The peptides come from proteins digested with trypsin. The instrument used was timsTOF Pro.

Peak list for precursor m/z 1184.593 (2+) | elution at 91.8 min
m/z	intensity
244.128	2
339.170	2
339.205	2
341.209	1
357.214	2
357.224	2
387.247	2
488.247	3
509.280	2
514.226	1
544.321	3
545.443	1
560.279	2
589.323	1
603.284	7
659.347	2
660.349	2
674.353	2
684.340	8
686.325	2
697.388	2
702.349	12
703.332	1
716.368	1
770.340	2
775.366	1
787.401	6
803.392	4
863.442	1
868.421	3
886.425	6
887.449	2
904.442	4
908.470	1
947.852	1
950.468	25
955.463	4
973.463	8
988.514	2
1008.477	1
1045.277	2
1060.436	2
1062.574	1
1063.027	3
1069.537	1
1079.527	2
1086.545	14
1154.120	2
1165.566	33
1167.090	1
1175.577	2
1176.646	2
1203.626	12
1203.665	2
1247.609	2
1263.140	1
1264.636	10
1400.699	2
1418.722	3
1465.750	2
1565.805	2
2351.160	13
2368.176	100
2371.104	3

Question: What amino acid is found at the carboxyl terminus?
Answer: Arginine [R].

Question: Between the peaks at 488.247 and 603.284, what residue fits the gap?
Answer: They sit 115.037 apart, and that matches aspartate (D) (residue mass 115.027).

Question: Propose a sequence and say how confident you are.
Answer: AATIMDVTTSLVSQYQDQLQR [99%]

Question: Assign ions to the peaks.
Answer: 244.128 [b3] | 339.205 [b4-H2O] | 357.214 [b4] | 488.247 [b5] | 544.321 [y4] | 603.284 [b6] | 659.347 [y5] | 674.353 [a7] | 684.340 [b7-H2O] | 702.349 [b7] | 787.401 [y6] | 803.392 [b8] | 886.425 [b9-H2O] | 904.442 [b9] | 950.468 [y7] | 973.463 [b10-H2O] | 1063.027 [y18^2] | 1086.545 [b11-H2O] | 1165.566 [y9] | 1175.577 [prec-H2O^2] | 1203.626 [b12] | 1247.609 [y10-NH3] | 1264.636 [y10] | 1400.699 [b14-H2O] | 1418.722 [b14] | 1565.805 [y13] | 2368.176 [prec]